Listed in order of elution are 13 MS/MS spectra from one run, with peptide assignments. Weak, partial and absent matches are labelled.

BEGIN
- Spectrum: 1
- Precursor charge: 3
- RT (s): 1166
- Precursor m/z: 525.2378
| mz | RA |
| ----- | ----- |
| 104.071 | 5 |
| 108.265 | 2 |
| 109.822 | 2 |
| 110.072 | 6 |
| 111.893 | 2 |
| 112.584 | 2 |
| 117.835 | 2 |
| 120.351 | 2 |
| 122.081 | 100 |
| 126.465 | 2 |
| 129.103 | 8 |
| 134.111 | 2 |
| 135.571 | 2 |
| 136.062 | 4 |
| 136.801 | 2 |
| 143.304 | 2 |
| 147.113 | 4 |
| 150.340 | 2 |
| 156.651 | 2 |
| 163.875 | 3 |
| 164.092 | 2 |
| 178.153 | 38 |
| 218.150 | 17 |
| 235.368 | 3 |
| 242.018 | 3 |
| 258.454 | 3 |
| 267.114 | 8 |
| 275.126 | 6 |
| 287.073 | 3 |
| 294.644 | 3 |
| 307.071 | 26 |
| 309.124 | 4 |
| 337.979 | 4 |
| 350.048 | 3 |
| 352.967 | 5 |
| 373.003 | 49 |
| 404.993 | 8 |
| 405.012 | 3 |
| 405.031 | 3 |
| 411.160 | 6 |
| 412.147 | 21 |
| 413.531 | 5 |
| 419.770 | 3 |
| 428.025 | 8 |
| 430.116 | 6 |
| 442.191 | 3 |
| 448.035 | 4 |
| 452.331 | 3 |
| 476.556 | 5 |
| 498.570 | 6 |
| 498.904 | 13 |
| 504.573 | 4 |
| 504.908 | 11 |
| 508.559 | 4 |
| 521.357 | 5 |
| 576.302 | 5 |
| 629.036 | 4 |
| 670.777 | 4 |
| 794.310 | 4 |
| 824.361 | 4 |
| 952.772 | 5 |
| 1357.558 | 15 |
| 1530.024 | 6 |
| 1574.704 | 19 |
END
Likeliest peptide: not identified

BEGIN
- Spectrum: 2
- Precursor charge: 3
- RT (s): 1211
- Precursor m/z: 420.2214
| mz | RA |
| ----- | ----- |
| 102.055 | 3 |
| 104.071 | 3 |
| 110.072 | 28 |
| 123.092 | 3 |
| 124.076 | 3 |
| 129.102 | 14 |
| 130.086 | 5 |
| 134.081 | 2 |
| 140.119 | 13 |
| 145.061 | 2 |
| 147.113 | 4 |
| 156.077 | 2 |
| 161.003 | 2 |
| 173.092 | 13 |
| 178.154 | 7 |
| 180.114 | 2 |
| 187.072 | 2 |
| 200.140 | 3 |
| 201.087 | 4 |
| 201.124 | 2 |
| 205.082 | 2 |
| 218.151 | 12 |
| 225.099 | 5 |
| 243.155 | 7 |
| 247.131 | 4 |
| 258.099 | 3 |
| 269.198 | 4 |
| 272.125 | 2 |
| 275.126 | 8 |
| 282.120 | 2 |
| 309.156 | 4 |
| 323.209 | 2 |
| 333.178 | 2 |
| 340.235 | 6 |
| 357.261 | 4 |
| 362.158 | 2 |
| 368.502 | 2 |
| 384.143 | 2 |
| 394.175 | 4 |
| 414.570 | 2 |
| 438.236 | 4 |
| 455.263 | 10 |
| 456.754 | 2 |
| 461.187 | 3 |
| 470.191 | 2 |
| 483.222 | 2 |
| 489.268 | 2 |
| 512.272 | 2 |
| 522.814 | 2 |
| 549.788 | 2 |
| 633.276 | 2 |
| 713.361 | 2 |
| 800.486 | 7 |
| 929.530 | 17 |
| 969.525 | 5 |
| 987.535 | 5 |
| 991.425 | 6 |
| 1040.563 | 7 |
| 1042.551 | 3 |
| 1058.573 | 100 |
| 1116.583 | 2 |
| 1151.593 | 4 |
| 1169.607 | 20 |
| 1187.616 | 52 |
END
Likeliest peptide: EAAERRQKEAA (confidence 0.95)
Formula: C50H87N19O19
Peak assignments: 987.54 (y8), 1058.57 (y9), 201.09 (b2), 272.13 (b3), 969.53 (b8), 549.79 (b9^2), 1169.61 (b10), 1040.56 (y9-H2O), 1151.59 (b10-H2O), 102.06 (a1), 173.09 (a2)

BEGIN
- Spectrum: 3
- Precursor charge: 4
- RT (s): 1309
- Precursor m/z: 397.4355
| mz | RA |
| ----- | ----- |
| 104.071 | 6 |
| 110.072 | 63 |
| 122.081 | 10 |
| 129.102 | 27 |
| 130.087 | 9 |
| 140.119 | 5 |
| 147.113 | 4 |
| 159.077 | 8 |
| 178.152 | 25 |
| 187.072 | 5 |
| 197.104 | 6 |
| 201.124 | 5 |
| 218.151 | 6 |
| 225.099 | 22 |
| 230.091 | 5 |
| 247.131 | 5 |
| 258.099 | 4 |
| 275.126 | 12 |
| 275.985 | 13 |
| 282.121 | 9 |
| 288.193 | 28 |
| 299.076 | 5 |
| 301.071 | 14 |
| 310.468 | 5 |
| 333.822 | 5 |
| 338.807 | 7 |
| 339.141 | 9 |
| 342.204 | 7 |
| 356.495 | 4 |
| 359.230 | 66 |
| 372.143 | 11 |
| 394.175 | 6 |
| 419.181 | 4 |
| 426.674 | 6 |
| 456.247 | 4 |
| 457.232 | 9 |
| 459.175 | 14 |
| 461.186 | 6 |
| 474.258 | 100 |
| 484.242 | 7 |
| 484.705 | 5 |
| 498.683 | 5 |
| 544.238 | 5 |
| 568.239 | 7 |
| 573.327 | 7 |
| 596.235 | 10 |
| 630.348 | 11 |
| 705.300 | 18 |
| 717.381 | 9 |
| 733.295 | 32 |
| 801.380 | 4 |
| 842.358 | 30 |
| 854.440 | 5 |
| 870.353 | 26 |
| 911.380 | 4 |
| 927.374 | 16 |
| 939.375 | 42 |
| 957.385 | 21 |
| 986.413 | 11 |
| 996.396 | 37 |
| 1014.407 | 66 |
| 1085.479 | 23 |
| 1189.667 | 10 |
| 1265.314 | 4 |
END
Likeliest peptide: none found

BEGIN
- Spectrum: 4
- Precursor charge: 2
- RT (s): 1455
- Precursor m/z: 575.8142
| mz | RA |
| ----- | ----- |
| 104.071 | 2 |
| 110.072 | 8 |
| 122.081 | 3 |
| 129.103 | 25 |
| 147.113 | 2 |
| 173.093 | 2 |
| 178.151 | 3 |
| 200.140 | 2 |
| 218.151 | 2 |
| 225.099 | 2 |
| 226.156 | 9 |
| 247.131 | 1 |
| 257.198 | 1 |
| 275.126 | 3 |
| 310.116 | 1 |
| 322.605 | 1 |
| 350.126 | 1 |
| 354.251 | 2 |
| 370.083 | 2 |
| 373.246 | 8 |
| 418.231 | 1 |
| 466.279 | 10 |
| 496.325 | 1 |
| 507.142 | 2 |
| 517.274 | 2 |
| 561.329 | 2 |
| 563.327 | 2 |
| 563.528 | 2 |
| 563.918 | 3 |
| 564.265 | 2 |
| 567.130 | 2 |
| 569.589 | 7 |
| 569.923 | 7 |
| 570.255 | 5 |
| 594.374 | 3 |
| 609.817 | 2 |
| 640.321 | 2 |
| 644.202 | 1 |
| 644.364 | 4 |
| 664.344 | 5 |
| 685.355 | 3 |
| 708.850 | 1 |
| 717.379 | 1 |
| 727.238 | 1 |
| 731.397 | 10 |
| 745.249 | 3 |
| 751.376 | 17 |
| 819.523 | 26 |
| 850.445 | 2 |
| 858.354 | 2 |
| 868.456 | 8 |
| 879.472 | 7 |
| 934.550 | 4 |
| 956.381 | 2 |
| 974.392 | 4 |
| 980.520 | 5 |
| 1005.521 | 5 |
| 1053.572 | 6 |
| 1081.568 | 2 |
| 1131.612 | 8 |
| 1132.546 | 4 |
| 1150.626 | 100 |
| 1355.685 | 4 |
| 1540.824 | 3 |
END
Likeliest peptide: SEDPKKPPRP (confidence 0.90)
Formula: C50H83N15O16
Peak assignments: 466.28 (y4), 594.37 (y5), 819.52 (y7), 934.55 (y8), 685.36 (b6), 1150.63 (precursor)

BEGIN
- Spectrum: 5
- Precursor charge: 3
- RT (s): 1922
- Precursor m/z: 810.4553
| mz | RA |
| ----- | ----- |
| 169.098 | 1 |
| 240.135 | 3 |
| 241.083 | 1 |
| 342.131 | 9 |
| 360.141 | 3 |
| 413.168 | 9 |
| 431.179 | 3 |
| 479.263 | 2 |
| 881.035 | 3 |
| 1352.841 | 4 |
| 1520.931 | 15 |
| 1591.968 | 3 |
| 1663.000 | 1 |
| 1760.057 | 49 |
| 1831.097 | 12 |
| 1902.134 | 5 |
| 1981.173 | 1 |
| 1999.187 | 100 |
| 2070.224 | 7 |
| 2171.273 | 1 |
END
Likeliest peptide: [Acetyl]-SETAPAAPAAPAPAEKTPVKKKAR (confidence 0.90)
Formula: C107H181N31O33
Peak assignments: 1352.84 (y12), 1520.93 (y14), 1591.97 (y15), 1663.00 (y16), 1760.06 (y17), 1831.10 (y18), 1902.13 (y19), 1999.19 (y20), 2070.22 (y21), 2171.27 (y22), 360.14 (b3), 431.18 (b4), 1981.17 (y20-H2O), 241.08 (b2-H2O), 342.13 (b3-H2O), 413.17 (b4-H2O), 169.10 (int. AP), 240.14 (int. APA), 479.26 (int. PAAPAA)

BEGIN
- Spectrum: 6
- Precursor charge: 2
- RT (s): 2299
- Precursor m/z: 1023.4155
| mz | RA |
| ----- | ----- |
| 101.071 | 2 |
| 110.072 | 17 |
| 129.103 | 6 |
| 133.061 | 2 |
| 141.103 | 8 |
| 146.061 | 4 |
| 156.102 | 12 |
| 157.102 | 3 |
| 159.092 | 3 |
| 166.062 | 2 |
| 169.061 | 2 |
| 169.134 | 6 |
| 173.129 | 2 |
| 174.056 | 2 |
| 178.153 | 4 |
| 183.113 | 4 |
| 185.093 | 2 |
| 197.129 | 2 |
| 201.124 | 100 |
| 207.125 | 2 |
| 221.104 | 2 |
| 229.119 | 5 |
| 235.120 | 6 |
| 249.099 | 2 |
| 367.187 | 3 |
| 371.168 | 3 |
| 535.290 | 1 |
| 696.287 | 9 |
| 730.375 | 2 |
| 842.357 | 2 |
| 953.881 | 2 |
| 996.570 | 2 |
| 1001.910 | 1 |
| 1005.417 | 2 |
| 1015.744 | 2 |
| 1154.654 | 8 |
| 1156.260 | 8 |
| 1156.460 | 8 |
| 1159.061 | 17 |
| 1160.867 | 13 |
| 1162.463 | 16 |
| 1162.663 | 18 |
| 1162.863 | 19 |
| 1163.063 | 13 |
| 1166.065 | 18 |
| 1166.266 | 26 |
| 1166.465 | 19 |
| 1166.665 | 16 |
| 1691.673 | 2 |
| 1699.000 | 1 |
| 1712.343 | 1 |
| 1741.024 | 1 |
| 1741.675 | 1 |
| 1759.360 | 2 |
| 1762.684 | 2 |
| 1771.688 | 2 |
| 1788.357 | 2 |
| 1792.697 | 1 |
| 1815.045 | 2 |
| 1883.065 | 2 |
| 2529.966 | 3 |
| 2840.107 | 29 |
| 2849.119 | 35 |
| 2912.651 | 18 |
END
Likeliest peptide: unassigned

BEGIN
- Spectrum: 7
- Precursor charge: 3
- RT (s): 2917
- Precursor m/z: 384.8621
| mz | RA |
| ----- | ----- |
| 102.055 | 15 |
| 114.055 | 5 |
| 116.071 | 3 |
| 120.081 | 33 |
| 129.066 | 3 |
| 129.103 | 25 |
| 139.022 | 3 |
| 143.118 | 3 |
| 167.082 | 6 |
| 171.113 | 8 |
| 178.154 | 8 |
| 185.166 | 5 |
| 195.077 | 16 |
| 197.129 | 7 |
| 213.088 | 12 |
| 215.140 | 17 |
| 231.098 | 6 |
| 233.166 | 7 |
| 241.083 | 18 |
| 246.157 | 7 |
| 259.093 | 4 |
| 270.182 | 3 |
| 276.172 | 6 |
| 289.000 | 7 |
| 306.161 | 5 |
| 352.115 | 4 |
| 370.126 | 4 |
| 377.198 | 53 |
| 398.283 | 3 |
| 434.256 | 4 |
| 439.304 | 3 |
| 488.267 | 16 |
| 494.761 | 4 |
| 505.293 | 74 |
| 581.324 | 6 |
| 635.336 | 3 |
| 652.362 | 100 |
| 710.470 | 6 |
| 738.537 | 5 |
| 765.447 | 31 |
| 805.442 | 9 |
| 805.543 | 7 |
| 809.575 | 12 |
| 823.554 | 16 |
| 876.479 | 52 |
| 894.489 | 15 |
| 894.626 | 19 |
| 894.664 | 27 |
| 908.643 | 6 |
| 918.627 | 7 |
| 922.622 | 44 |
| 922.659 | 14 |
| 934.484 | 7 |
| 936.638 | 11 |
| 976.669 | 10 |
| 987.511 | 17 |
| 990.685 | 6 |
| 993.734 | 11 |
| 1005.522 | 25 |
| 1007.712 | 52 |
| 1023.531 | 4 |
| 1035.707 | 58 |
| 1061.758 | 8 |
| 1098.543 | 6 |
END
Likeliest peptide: EEELFKMRA (confidence 0.99)
Formula: C50H81N13O16S
Peak assignments: 246.16 (y2), 377.20 (y3), 505.29 (y4), 652.36 (y5), 765.45 (y6), 894.49 (y7), 1023.53 (y8), 259.09 (b2), 488.27 (y4-NH3), 635.34 (y5-NH3), 876.48 (y7-H2O), 1005.52 (y8-H2O), 241.08 (b2-H2O), 370.13 (b3-H2O), 102.06 (a1), 231.10 (a2), 276.17 (int. FK), 120.08 (imm. F)

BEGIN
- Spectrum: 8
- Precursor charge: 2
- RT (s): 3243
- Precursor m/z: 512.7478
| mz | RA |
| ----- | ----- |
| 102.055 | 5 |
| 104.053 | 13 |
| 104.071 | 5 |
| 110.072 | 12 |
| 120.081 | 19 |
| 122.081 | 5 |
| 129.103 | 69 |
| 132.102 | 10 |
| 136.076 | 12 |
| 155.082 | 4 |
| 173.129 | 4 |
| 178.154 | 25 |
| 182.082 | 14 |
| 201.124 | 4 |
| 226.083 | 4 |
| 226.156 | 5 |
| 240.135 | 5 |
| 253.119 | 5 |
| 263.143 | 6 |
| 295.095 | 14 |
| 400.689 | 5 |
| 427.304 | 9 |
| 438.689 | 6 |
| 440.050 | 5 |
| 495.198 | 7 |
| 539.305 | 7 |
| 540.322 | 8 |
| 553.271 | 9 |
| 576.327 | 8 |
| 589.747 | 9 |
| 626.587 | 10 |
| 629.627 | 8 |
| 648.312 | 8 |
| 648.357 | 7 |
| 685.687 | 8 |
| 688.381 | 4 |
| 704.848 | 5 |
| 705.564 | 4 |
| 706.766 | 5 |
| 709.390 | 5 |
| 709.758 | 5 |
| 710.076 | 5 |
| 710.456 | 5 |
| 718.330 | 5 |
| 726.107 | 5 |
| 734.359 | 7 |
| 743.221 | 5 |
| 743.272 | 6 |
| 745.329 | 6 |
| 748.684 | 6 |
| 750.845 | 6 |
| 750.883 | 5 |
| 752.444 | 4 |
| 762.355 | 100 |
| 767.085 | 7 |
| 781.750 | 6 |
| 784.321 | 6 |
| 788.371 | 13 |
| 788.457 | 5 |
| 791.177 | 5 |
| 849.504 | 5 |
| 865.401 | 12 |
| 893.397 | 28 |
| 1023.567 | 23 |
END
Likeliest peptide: not identified

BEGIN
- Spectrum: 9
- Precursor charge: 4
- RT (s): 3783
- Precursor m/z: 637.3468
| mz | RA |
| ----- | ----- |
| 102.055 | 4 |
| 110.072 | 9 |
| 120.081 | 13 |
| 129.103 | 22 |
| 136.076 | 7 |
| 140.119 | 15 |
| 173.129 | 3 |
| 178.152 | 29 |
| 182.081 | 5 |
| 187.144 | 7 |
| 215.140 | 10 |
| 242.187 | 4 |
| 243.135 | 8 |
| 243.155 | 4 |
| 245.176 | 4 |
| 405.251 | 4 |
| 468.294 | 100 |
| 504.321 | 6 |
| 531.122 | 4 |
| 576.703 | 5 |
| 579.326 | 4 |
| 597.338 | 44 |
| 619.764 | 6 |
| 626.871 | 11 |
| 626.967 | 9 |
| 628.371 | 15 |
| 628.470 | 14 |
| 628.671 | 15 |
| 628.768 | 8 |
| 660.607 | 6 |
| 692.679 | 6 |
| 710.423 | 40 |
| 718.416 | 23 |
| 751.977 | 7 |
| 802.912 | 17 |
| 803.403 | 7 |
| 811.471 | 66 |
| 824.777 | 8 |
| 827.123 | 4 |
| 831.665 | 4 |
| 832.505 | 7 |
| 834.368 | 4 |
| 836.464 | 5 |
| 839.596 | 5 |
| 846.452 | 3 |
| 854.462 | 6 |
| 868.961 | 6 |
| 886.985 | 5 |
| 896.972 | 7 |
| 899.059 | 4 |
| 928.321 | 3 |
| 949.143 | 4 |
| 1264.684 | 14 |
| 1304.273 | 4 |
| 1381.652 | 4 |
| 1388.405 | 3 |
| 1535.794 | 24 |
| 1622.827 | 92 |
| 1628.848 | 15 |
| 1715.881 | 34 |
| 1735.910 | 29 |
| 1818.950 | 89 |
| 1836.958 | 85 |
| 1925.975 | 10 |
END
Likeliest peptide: KIYVVDLSNERAM[Oxidation]SLTIEPRPV (confidence 0.99)
Formula: C112H188N30O35S
Peak assignments: 215.14 (y2), 468.29 (y4), 597.34 (y5), 710.42 (y6), 811.47 (y7), 1628.85 (y14), 1715.88 (y15), 242.19 (b2), 405.25 (b3), 504.32 (b4), 718.42 (b6), 1535.79 (b13), 1622.83 (b14), 1735.91 (b15), 1836.96 (b16), 579.33 (y5-H2O), 1925.98 (y17-H2O), 802.91 (b14-H2O^2), 803.40 (b14-NH3^2), 1818.95 (b16-H2O), 243.14 (int. IE), 102.06 (imm. E), 136.08 (imm. Y)

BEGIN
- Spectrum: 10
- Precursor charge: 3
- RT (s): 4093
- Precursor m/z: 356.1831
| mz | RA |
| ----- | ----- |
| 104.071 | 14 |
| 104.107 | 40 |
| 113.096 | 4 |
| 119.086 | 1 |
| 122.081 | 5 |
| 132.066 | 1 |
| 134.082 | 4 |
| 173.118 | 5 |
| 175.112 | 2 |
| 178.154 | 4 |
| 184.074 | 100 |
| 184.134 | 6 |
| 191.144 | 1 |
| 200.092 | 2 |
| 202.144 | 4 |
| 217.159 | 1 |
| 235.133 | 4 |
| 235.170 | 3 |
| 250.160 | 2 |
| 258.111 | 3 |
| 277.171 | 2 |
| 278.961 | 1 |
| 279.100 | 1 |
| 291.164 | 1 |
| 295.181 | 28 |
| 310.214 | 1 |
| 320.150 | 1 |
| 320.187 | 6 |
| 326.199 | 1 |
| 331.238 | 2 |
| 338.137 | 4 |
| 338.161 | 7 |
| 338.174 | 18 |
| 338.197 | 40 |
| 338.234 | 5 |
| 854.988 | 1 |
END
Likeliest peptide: unidentified

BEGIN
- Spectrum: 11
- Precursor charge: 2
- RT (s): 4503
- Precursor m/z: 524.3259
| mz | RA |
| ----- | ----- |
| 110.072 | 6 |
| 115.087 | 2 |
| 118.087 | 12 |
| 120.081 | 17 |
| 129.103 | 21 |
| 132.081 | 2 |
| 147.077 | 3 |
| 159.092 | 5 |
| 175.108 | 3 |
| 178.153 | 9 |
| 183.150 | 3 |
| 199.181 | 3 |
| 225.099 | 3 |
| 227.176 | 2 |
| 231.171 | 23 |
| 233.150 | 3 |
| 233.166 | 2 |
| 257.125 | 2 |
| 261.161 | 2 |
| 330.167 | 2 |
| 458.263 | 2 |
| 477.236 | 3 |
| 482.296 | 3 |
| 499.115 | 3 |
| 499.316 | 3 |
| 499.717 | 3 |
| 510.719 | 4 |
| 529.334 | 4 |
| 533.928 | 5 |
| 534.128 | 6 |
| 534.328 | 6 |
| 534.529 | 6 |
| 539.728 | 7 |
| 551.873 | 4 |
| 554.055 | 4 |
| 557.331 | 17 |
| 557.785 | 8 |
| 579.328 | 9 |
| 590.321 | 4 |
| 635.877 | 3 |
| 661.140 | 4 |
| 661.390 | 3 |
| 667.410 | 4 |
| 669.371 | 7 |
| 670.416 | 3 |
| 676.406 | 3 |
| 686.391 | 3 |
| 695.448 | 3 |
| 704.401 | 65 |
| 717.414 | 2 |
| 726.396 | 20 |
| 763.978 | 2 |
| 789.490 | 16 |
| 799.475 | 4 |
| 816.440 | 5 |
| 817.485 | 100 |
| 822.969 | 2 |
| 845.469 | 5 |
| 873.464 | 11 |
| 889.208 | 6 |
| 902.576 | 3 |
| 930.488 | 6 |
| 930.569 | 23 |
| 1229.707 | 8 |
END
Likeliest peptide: KVTEVFILV (confidence 0.95)
Formula: C51H86N10O13
Peak assignments: 118.09 (y1), 231.17 (y2), 458.26 (b4), 557.33 (b5), 704.40 (b6), 817.49 (b7), 930.57 (b8), 686.39 (b6-H2O), 799.48 (b7-H2O), 529.33 (a5), 676.41 (a6), 789.49 (a7), 902.58 (a8), 199.18 (int. IL-CO), 227.18 (int. IL), 233.17 (int. FI-CO), 261.16 (int. FI), 330.17 (int. VTE), 477.24 (int. TEVF), 120.08 (imm. F)

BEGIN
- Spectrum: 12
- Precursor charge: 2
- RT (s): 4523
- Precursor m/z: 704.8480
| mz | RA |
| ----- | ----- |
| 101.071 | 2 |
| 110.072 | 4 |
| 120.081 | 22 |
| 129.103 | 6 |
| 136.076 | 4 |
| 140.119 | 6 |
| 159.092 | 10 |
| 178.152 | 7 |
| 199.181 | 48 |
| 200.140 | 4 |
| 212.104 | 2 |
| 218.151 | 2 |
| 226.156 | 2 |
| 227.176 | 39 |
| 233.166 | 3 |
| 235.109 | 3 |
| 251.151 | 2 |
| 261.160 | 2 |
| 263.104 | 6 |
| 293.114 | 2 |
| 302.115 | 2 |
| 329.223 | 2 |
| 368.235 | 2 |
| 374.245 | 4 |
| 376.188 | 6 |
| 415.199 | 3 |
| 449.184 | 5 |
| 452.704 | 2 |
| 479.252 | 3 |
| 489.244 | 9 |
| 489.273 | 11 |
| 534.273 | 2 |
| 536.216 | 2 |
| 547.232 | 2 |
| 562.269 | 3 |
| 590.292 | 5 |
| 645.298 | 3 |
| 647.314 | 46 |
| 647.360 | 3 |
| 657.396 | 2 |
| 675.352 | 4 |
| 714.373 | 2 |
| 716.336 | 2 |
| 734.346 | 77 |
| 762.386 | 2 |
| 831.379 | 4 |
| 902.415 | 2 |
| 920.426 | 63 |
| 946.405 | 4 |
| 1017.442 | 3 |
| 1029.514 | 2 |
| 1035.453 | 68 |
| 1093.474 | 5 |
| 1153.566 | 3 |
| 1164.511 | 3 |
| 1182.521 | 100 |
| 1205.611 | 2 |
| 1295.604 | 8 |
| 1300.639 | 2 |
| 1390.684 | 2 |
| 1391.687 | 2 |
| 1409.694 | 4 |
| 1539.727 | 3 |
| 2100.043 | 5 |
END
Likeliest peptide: LLFDWSGTGRADA (confidence 0.99)
Formula: C63H93N17O20
Peak assignments: 489.24 (y5), 590.29 (y6), 647.31 (y7), 734.35 (y8), 920.43 (y9), 1035.45 (y10), 1182.52 (y11), 1295.60 (y12), 227.18 (b2), 374.25 (b3), 489.27 (b4), 675.35 (b5), 762.39 (b6), 415.20 (y4-NH3), 716.34 (y8-H2O), 902.42 (y9-H2O), 1017.44 (y10-H2O), 1164.51 (y11-H2O), 199.18 (a2), 647.36 (a5), 233.17 (int. LF-CO), 235.11 (int. FD-CO), 261.16 (int. LF), 263.10 (int. FD), 302.12 (int. DW), 376.19 (int. LFD), 449.18 (int. FDW), 536.22 (int. FDWS), 562.27 (int. LFDW), 120.08 (imm. F), 159.09 (imm. W)

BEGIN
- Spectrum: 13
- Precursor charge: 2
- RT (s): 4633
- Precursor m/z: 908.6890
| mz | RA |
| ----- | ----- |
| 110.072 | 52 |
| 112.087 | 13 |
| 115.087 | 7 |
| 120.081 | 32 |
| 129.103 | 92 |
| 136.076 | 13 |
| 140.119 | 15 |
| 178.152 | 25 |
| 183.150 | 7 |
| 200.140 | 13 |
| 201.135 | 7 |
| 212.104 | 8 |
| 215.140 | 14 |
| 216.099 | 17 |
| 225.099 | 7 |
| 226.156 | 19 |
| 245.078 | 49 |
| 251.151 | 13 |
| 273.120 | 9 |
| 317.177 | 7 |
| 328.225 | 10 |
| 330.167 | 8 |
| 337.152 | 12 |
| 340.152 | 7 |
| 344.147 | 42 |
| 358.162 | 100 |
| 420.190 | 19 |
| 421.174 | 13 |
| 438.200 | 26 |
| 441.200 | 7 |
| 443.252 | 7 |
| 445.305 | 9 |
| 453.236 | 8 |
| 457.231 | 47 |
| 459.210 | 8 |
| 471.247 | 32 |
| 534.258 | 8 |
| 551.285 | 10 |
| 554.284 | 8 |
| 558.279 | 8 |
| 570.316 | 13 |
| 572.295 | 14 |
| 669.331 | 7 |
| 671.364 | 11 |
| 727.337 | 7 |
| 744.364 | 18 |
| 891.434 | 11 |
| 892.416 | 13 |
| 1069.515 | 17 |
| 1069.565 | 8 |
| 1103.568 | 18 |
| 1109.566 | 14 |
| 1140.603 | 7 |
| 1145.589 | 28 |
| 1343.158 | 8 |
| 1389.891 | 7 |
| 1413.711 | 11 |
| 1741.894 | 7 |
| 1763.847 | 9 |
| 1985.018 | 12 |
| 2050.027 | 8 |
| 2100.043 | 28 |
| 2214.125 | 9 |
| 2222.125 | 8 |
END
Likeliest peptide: unknown

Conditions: This one is from Homo sapiens. Sample conditions: strain: HCT116; material: colon cancer cells. The peptides were analyzed without enzymatic digestion. Instrument: Orbitrap Fusion Lumos.